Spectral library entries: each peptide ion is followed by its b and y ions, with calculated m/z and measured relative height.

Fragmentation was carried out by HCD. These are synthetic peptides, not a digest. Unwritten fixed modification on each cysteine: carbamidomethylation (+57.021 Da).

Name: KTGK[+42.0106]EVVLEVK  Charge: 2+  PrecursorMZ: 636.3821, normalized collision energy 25
1143.662  62 (y10+)
1125.651  47 (b10+)
1042.614  33 (y9+)
1026.583  100 (b9+)
897.540  17 (b8+)
815.487  11 (y7+)
784.456  26 (b7+)
686.445  4 (y6+)
685.388  12 (b6+)
572.335  12 (y10++)
513.795  7 (b9++)
488.308  13 (y4+)
375.224  6 (y3+)
246.181  84 (y2+)
230.150  11 (b2+)
147.113  34 (y1+)

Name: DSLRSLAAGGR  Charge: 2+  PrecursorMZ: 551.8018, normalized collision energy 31
928.485  5 (b10+)
871.463  3 (b9+)
814.442  6 (b8+)
743.405  5 (b7+)
672.367  3 (b6+)
631.352  18 (y7+)
559.283  1 (b5+)
544.320  5 (y6+)
494.288  100 (y10++)
472.251  4 (b4+)
450.772  3 (y9++)
431.236  9 (y5+)
394.230  2 (y8++)
360.199  5 (y4+)
289.162  3 (y3+)
203.066  2 (b2+)
175.119  16 (y1+)

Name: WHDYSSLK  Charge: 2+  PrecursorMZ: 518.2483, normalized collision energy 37
889.384  1 (b7+)
849.410  22 (y7+)
776.300  6 (b6+)
712.351  59 (y6+)
689.268  4 (b5+)
602.236  7 (b4+)
597.324  34 (y5+)
439.172  19 (b3+)
434.261  20 (y4+)
425.209  84 (y7++)
347.229  17 (y3+)
324.146  77 (b2+)
260.197  33 (y2+)
147.113  100 (y1+)

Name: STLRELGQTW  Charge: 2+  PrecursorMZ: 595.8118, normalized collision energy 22
1002.537  6 (y8+)
986.527  99 (b9+)
889.453  5 (y7+)
885.479  100 (b8+)
757.420  13 (b7+)
733.352  2 (y6+)
700.399  48 (b6+)
604.309  3 (y5+)
587.315  83 (b5+)
501.772  3 (y8++)
493.767  41 (b9++)
491.225  12 (y4+)
458.272  6 (b4+)
443.243  9 (b8++)
434.203  3 (y3+)
306.145  93 (y2+)
205.097  68 (y1+)
189.087  4 (b2+)

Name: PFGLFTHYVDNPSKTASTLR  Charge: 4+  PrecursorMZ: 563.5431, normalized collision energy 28
960.547  6 (y9+)
918.966  6 (y16++)
845.431  9 (y15++)
800.409  9 (b7+)
794.908  22 (y14++)
776.462  25 (y7+)
738.351  3 (b13++)
726.378  56 (y13++)
718.704  72 (y19+++)
669.681  100 (y18+++)
663.350  9 (b6+)
650.674  3 (y17+++)
648.367  78 (y6+)
646.309  22 (b11++)
644.846  19 (y12++)
612.979  12 (y16+++)
595.312  12 (y11++)
589.287  9 (b10++)
547.320  28 (y5+)
537.799  25 (y10++)
530.274  9 (y14+++)
482.240  9 (b8++)
480.777  22 (y9++)
476.283  19 (y4+)
400.708  25 (b7++)
388.735  3 (y7++)
302.150  3 (b3+)
245.128  22 (b2+)
175.119  9 (y1+)

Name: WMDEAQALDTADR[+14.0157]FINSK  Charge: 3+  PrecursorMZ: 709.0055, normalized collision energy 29
1364.717  4 (y12+)
1293.680  5 (y11+)
1180.596  6 (y10+)
1065.569  6 (y9+)
969.965  43 (y17++)
964.521  2 (y8+)
904.445  100 (y16++)
893.484  2 (y7+)
846.931  20 (y15++)
782.410  31 (y14++)
778.457  4 (y6+)
746.891  20 (y13++)
682.862  18 (y12++)
647.344  9 (y11++)
590.801  4 (y10++)
533.288  4 (y9++)
433.154  2 (b3+)
389.732  2 (y6++)
348.188  5 (y3+)
318.127  6 (b2+)
234.145  4 (y2+)
147.113  2 (y1+)

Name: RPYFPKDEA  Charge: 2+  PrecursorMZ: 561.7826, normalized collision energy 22
966.457  10 (y8+)
904.468  20 (b7+)
869.404  8 (y7+)
789.441  35 (b6+)
564.293  48 (b4+)
559.272  24 (y5+)
517.259  100 (b8++)
452.737  39 (b7++)
417.224  5 (b3+)
395.224  6 (b6++)
334.124  14 (y3+)
254.161  8 (b2+)
219.098  6 (y2+)

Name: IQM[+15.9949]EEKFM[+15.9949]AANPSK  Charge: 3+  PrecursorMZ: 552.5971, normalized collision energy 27
881.419  2 (y8+)
771.850  14 (y13++)
734.350  3 (y7+)
707.821  100 (y12++)
663.297  3 (b11++)
647.271  1 (b5+)
634.303  16 (y11++)
587.315  7 (y6+)
569.782  8 (y10++)
535.238  3 (b8++)
518.228  1 (b4+)
516.278  3 (y5+)
505.260  6 (y9++)
445.241  3 (y4+)
441.213  3 (y8++)
389.185  2 (b3+)
367.679  1 (y7++)
331.198  10 (y3+)
242.150  29 (b2+)
147.113  4 (y1+)

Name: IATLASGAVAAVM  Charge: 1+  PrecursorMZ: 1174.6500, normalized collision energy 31
926.531  25 (b11+)
855.493  55 (b10+)
784.456  59 (b9+)
685.388  100 (b8+)
614.351  36 (b7+)
557.329  12 (b6+)
470.297  29 (b5+)
399.260  17 (b4+)
286.176  45 (b3+)
249.127  6 (y2+)
185.128  8 (b2+)

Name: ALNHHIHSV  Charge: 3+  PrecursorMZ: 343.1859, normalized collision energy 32
843.422  2 (y7+)
729.379  7 (y6+)
686.373  6 (b6+)
592.320  28 (y5+)
573.289  17 (b5+)
478.757  6 (y8++)
455.261  15 (y4+)
436.230  8 (b4+)
422.215  17 (y7++)
365.193  65 (y6++)
342.177  100 (y3+)
299.171  1 (b3+)
296.664  4 (y5++)
228.134  8 (y4++)
205.118  83 (y2+)
185.128  16 (b2+)
118.086  37 (y1+)

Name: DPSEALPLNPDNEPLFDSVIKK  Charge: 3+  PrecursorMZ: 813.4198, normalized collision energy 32
1615.833  5 (y14+)
1501.790  53 (y13+)
1404.737  8 (y12+)
1289.710  23 (y11+)
1175.667  12 (y10+)
1046.625  100 (y9+)
1005.549  3 (y18++)
970.030  12 (y17++)
949.572  11 (y8+)
937.463  12 (b9+)
913.488  50 (y16++)
864.962  2 (y15++)
836.488  30 (y7+)
823.420  11 (b8+)
808.420  22 (y14++)
751.398  33 (y13++)
710.336  9 (b7+)
702.872  4 (y12++)
689.419  17 (y6+)
613.283  84 (b6+)
574.392  31 (y5+)
523.816  20 (y9++)
500.199  95 (b5+)
487.360  5 (y4+)
475.289  2 (y8++)
429.162  27 (b4+)
388.292  13 (y3+)
300.119  29 (b3+)
275.208  24 (y2+)
213.087  41 (b2+)
147.113  9 (y1+)

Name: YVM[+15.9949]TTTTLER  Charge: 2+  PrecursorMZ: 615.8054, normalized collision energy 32
1067.540  4 (y9+)
968.472  65 (y8+)
821.436  100 (y7+)
720.389  51 (y6+)
619.341  39 (y5+)
534.274  4 (y9++)
518.293  16 (y4+)
511.222  1 (b4+)
484.740  7 (y8++)
417.246  7 (y3+)
410.174  23 (b3+)
304.162  6 (y2+)
263.139  38 (b2+)
175.119  15 (y1+)